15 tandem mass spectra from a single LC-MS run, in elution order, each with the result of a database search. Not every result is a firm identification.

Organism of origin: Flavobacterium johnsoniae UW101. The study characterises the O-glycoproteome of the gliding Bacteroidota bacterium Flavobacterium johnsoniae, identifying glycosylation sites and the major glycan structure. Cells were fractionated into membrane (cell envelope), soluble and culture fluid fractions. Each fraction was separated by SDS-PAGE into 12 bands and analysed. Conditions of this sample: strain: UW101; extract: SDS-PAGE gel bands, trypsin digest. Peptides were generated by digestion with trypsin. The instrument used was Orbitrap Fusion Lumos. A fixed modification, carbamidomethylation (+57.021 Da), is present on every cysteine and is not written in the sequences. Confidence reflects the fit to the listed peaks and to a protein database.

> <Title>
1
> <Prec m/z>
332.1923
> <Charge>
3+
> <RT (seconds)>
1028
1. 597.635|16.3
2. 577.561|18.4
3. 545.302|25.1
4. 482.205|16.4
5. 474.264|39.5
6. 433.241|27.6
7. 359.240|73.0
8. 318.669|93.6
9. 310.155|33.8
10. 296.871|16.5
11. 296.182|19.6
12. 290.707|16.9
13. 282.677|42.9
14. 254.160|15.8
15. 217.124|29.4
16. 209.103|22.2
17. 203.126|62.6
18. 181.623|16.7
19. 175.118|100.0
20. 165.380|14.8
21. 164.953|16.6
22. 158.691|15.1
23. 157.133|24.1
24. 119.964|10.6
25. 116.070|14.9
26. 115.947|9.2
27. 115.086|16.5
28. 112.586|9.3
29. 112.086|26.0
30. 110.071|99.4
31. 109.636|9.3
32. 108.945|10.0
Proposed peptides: {"RRHADAIR": "90%"}
Modified residues: none
Intensity explained: 61%
Cleavages seen: 4 of 7
Protein match: oxoglutarate dehydrogenase (succinyl-transferring) (kgd, A5FKI2)
Stretches of unproven order: R1-H3, A6-I7
Matched peaks:
175.12,y1
359.24,y3
474.26,y4
545.30,y5
318.67,b5²⁺
296.18,b2-NH3
433.24,b3-NH3
217.12,b3-NH3²⁺
310.16,b5-NH3²⁺
209.10,internal HA
110.07,H immonium
112.09,R-NH3 immonium

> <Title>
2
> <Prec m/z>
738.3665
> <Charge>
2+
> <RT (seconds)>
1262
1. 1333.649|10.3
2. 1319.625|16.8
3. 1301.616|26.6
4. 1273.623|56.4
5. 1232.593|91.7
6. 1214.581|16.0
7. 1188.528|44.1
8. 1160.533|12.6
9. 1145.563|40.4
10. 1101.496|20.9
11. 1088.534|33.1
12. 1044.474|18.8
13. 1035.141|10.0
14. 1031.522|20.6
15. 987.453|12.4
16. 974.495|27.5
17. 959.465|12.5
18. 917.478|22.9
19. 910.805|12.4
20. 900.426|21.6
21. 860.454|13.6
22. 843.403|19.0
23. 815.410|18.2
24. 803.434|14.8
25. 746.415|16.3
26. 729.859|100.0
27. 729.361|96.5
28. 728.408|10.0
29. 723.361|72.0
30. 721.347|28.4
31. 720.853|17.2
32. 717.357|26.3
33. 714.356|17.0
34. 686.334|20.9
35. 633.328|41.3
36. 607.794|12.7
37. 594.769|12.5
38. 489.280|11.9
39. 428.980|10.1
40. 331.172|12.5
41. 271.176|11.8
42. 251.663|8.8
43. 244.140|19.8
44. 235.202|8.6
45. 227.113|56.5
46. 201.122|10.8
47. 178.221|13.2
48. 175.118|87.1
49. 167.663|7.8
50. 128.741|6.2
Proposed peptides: not identified

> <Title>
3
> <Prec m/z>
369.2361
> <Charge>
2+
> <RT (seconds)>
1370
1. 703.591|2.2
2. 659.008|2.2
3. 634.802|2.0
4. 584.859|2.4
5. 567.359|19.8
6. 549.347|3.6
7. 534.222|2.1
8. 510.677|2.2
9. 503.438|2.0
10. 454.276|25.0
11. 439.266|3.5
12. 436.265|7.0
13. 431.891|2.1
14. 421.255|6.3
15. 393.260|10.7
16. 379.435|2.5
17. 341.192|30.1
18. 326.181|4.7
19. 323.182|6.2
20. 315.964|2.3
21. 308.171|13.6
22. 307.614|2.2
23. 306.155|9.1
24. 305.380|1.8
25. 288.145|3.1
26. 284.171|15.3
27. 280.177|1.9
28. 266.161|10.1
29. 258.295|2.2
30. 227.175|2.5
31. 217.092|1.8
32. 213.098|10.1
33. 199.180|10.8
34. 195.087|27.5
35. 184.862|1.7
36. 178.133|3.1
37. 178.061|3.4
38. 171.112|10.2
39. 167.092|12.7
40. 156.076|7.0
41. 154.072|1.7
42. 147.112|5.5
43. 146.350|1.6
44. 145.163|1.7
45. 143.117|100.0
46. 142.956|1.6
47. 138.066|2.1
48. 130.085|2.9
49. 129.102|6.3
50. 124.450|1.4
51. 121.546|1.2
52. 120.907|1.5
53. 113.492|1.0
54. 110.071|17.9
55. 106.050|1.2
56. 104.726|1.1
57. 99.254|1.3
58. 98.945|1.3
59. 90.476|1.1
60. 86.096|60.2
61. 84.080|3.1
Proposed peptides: {"GIIIGHK": "85%"}
Modified residues: none
Intensity explained: 78%
Cleavages seen: 5 of 6
Protein match: GTPase Era (era, A5FIQ9)
Stretches of unproven order: G1-I2
Matched peaks:
147.11,y1
284.17,y2
341.19,y3
454.28,y4
567.36,y5
171.11,b2
129.10,y1-H2O
130.09,y1-NH3
266.16,y2-H2O
323.18,y3-H2O
436.27,y4-H2O
143.12,a2
167.09,internal GH-CO
195.09,internal GH
199.18,internal II-CO
227.18,internal II
308.17,internal IGH
421.26,internal IIGH
84.08,K-NH3 immonium
86.10,L/I immonium
110.07,H immonium

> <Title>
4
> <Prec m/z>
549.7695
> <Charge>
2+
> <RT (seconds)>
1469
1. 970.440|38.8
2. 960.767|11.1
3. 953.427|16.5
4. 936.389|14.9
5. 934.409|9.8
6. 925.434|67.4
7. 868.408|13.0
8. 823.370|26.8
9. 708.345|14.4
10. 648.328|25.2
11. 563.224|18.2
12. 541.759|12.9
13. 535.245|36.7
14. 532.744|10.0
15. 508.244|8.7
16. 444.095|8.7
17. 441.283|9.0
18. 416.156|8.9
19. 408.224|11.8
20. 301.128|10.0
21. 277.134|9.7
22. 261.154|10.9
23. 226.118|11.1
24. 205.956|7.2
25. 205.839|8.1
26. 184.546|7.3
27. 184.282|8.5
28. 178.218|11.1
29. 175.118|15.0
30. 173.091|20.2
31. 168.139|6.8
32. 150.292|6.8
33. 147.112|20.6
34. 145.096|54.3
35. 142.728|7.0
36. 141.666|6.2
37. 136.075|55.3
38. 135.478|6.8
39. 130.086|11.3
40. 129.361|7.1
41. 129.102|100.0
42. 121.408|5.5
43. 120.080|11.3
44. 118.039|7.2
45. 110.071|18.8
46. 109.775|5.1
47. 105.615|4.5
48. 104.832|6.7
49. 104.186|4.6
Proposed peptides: {"KFDYHFNK": "95%"}
Modified residues: none
Intensity explained: 43%
Cleavages seen: 6 of 7
Protein match: Hypothetical lipoprotein (Fjoh_3505, A5FE45)
Stretches of unproven order: Y4-H5
Matched peaks:
147.11,y1
261.15,y2
408.22,y3
708.35,y5
823.37,y6
970.44,y7
129.10,y1-H2O
130.09,y1-NH3
934.41,b7-H2O
416.16,internal DYH
563.22,internal FDYH
110.07,H immonium
120.08,F immonium
136.08,Y immonium

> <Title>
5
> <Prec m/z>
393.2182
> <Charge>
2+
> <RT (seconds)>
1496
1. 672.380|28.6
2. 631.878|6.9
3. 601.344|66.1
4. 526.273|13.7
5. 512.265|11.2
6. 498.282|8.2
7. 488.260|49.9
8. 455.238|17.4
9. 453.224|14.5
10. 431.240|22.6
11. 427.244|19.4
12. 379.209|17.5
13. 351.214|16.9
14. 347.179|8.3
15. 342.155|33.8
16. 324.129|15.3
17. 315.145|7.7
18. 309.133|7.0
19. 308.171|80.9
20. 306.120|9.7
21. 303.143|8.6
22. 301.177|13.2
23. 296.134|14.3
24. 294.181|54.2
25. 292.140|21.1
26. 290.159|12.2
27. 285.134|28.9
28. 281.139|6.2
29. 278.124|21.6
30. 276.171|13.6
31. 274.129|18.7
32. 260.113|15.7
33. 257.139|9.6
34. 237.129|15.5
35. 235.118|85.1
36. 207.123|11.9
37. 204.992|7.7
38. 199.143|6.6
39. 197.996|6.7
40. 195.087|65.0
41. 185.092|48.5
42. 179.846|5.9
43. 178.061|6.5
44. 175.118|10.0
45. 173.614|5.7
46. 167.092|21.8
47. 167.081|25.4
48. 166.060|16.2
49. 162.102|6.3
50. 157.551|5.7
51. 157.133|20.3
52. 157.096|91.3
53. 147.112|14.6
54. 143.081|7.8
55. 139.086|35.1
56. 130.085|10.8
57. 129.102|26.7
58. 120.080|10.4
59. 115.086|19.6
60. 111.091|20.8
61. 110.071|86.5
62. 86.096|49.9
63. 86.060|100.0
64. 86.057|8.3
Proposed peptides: no reliable match

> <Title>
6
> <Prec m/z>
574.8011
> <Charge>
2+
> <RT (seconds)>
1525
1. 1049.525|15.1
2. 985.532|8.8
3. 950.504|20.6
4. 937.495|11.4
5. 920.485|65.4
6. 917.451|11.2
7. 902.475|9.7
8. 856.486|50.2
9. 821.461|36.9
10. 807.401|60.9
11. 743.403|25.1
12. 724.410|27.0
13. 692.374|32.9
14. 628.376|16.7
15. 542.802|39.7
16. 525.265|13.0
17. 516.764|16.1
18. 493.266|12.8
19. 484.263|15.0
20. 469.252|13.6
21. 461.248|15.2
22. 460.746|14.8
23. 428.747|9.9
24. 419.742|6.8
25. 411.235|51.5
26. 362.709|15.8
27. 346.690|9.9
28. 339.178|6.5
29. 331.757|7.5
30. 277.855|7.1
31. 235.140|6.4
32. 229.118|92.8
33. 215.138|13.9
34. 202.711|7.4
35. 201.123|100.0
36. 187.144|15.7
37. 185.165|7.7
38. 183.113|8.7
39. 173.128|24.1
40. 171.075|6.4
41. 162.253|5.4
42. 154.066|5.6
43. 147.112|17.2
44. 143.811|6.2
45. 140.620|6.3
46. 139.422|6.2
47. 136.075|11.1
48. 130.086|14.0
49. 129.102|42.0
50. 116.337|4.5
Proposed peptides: {"VEIDERLM[Oxidation]K": "90%"}
Modified residues: oxidation on M8
Intensity explained: 64%
Cleavages seen: 5 of 8
Protein match: BatA-like protein (Fjoh_0719, A5FM11)
Stretches of unproven order: E5-M8
Matched peaks:
147.11,y1
692.37,y5
346.69,y5²⁺
807.40,y6
920.49,y7
460.75,y7²⁺
1049.53,y8
525.27,y8²⁺
229.12,b2
129.10,y1-H2O
130.09,y1-NH3
628.38,y5-CH4SO
743.40,y6-CH4SO
856.49,y7-CH4SO
902.48,y7-H2O
428.75,y7-CH4SO²⁺
985.53,y8-CH4SO
493.27,y8-CH4SO²⁺
201.12,a2
542.80,parent-CH4SO²⁺
461.25,y7²⁺ iso1

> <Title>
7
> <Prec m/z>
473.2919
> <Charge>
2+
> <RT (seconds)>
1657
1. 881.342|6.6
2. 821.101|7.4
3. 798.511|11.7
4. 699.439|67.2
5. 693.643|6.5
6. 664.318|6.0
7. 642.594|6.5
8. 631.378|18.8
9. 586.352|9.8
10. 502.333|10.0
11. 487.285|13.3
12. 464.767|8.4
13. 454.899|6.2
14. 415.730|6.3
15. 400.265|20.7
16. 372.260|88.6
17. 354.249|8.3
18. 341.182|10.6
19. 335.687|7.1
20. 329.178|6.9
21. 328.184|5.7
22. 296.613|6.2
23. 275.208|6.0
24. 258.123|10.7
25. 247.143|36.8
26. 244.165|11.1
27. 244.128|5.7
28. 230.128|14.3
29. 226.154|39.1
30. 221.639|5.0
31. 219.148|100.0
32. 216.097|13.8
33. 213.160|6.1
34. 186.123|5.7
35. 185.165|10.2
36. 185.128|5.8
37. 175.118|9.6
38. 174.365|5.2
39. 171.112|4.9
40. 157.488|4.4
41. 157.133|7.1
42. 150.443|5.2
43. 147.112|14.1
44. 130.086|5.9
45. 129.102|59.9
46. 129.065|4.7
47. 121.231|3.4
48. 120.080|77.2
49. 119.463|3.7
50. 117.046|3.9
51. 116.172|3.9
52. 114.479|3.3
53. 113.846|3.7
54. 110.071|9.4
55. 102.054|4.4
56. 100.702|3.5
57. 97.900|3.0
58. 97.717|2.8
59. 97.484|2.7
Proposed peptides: {"FVLVDPKK": "99%"}
Modified residues: none
Intensity explained: 67%
Cleavages seen: 7 of 7
Protein match: Cell divisionFtsK/SpoIIIE (Fjoh_2112, A5FI23)
Stretches of unproven order: none
Matched peaks:
147.11,y1
275.21,y2
372.26,y3
487.29,y4
586.35,y5
699.44,y6
798.51,y7
247.14,b2
129.10,y1-H2O
130.09,y1-NH3
354.25,y3-H2O
219.15,a2
185.17,internal VL-CO
213.16,internal VL
226.15,internal PK
328.18,internal LVD
341.18,internal DPK
120.08,F immonium

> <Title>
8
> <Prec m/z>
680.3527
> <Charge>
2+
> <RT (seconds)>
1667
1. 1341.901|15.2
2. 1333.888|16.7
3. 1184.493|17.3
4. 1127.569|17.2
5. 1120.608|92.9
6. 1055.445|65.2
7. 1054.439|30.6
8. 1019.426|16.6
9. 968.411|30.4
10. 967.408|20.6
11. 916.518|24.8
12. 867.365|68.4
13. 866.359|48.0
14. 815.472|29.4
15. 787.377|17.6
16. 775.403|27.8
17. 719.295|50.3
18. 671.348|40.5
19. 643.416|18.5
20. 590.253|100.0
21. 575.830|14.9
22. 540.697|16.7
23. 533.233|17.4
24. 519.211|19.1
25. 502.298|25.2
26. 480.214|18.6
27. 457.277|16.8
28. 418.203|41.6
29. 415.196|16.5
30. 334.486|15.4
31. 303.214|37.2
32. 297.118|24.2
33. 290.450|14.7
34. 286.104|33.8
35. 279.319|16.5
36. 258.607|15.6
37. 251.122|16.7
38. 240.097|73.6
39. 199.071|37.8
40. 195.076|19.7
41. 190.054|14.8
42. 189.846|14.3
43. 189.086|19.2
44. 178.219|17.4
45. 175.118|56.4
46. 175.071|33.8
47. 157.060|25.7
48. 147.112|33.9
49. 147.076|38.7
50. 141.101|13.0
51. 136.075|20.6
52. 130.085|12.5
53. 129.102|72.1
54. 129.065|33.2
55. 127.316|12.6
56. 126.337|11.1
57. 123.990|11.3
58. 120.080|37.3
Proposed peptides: not identified

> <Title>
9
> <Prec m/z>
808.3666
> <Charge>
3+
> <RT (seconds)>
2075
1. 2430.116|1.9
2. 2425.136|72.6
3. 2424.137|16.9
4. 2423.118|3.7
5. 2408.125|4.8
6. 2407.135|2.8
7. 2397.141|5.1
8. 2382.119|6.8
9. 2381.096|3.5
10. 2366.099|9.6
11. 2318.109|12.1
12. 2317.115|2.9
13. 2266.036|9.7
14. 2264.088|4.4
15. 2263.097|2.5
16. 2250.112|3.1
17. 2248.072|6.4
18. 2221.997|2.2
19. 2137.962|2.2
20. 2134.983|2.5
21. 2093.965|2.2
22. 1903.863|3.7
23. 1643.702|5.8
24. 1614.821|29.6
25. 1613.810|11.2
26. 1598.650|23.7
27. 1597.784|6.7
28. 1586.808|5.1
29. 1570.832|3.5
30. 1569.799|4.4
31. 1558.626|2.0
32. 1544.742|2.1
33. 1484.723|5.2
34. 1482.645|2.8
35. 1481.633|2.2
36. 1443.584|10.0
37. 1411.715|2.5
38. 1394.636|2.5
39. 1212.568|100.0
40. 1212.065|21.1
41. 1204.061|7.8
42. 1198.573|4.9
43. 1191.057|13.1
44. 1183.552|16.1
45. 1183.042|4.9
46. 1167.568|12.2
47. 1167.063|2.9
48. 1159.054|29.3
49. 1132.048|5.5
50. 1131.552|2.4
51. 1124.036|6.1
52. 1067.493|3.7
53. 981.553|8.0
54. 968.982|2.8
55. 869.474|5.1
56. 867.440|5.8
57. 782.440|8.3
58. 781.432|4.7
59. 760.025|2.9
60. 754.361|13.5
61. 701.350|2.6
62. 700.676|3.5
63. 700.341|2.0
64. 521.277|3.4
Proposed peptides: unknown

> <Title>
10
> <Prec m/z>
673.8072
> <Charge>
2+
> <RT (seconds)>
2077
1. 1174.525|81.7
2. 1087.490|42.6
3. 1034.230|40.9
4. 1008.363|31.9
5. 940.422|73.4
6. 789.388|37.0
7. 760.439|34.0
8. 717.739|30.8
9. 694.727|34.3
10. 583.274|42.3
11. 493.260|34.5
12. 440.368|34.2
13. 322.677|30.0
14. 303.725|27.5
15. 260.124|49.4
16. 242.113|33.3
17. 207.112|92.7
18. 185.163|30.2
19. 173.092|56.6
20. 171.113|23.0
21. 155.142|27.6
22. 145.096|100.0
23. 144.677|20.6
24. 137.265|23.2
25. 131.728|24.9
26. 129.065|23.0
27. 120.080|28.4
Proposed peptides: {"TASAHM[Oxidation]KNNDNK": "25%"}
Matched peaks:
1087.49,y9
1174.53,y10
173.09,b2
260.12,b3
242.11,b3-H2O
145.10,a2

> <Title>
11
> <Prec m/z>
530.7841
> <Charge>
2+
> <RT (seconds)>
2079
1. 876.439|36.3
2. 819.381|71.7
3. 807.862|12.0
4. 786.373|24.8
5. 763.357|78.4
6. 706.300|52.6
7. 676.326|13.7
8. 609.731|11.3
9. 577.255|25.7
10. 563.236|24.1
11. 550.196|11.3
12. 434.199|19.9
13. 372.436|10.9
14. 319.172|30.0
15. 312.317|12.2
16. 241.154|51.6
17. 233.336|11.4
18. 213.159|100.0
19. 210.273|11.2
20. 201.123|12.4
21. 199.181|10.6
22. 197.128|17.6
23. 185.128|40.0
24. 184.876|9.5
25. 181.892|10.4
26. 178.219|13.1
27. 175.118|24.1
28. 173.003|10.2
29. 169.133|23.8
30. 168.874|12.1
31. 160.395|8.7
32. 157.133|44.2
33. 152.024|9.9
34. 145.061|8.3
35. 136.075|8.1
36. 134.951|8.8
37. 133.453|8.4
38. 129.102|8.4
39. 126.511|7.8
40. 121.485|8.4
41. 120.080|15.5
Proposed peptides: {"KLLEGEESR": "85%"}
Modified residues: none
Intensity explained: 19%
Cleavages seen: 4 of 8
Stretches of unproven order: K1-L2, G5-S8
Matched peaks:
175.12,y1
577.26,y5
706.30,y6
819.38,y7

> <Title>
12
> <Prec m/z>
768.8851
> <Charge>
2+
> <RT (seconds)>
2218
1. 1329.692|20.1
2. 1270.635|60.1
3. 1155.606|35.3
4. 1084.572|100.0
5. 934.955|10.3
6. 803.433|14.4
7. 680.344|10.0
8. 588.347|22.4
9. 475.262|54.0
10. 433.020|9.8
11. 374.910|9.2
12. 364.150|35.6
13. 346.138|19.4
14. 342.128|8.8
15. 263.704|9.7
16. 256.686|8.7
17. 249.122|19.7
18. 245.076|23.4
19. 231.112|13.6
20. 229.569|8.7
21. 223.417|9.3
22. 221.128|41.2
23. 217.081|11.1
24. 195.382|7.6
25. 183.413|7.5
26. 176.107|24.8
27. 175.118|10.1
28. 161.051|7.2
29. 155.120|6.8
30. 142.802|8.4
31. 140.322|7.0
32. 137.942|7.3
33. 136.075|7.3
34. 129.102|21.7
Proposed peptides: no reliable match

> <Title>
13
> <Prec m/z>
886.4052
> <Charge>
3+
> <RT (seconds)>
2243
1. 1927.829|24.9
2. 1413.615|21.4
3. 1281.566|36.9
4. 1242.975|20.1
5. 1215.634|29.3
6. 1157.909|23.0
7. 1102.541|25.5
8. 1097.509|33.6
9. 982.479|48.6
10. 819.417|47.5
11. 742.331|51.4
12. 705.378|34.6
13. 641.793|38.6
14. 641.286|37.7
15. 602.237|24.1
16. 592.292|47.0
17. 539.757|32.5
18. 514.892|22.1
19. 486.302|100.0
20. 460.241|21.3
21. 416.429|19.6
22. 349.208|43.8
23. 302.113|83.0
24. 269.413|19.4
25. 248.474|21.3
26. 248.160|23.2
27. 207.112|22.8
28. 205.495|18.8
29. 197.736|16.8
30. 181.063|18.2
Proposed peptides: no peptide assigned

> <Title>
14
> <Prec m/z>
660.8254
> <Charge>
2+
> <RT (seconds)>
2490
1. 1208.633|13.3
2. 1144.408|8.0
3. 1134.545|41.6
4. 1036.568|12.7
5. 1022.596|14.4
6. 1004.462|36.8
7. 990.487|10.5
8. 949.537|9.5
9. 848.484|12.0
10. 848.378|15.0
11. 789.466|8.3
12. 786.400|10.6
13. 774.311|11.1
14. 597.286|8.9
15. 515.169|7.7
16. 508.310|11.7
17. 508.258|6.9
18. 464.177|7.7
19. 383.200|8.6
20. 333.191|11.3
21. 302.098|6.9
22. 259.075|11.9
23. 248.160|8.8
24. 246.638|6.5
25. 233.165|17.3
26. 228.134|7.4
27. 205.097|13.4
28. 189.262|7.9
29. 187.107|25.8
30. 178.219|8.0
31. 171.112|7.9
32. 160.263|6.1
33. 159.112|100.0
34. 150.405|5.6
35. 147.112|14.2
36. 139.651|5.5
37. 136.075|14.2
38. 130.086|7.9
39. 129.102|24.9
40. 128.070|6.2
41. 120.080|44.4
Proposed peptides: no reliable match

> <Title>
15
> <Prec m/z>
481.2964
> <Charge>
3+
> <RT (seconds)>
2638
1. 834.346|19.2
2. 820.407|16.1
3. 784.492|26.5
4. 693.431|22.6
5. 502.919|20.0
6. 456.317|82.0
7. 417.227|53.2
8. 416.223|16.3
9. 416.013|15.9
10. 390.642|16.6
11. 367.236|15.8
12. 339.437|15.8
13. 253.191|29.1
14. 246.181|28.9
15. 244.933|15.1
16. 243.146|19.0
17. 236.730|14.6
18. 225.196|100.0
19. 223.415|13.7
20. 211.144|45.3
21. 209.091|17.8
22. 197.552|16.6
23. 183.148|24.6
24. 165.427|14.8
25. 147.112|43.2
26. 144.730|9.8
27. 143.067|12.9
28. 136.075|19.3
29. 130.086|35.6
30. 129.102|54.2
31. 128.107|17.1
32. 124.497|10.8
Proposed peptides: not identified